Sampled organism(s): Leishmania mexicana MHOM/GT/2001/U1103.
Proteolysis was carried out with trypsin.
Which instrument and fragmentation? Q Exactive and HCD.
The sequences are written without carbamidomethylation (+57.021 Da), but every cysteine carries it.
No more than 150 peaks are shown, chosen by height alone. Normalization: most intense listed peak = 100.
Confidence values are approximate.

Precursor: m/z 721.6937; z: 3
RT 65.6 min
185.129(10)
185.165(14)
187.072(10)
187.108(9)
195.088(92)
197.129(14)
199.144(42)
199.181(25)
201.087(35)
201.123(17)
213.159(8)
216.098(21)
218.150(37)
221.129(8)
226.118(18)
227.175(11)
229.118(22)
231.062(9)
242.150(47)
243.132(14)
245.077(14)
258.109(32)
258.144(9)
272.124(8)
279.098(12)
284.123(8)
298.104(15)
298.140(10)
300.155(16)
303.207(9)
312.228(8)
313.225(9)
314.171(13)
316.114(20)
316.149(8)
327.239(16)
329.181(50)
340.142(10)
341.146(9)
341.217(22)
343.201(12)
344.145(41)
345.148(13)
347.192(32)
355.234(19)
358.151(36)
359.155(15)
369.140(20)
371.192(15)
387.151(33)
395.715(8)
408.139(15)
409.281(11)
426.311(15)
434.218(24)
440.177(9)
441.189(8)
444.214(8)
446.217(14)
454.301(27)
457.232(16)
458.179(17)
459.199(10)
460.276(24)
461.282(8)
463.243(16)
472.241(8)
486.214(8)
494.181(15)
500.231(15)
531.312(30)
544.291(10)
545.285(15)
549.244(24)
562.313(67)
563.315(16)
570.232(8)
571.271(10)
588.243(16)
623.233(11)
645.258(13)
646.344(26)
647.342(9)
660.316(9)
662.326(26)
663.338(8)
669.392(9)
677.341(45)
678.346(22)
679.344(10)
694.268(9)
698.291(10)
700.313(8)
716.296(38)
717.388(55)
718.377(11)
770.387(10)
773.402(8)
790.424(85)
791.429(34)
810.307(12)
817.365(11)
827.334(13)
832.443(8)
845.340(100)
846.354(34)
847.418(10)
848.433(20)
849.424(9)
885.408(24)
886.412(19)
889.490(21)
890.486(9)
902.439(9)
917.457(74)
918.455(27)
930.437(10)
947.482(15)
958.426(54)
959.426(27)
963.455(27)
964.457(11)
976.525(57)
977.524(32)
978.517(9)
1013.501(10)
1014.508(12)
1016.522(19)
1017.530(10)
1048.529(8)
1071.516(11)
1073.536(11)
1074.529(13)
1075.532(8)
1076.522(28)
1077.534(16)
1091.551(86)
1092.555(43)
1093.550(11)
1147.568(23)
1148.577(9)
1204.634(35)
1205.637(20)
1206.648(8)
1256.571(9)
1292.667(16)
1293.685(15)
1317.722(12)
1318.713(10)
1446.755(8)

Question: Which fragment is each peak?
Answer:
  218.150 y2
  347.192 y3
  460.276 y4
  531.312 y5
  646.344 y6
  917.457 y9
  1016.522 y10
  544.291 y11++
  242.150 b3
  355.234 b4
  454.301 b5
  669.392 b7
  947.482 b9
  1076.522 b10
  1147.568 b11
  201.123 y2-NH3
  329.181 y3-H2O
  327.239 a4
  1048.529 a10
  258.109 ADA internal
  272.124 AEA internal
  298.104 DEA-H2O internal
  300.155 EAV internal
  314.171 AIE internal
  316.114 DEA internal
  341.217 GALV internal
  371.192 EAVA internal
  387.151 AEAD internal
  408.139 YDE internal
  461.282 y4 isotope
  647.342 y6 isotope
  918.455 y9 isotope
  1017.530 y10 isotope
  1077.534 b10 isotope
  1148.577 b11 isotope

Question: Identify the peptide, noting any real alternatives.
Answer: LGALVSQYDEAVAEADAIEAK - high
Probably co-isolated: GHYTEGAELIDSVLDVCRK [z=3] - b2 195.088, b3 358.151, b4 459.199, y3 463.243, y4 562.313, b5 588.243, b6 645.258, y5 677.341, b7 716.296, y6 790.424, b8 845.340, y7 889.490, b9 958.426, y8 976.525, b10 1071.516, y9 1091.551, y10 1204.634, y11 1317.722, y12 1446.755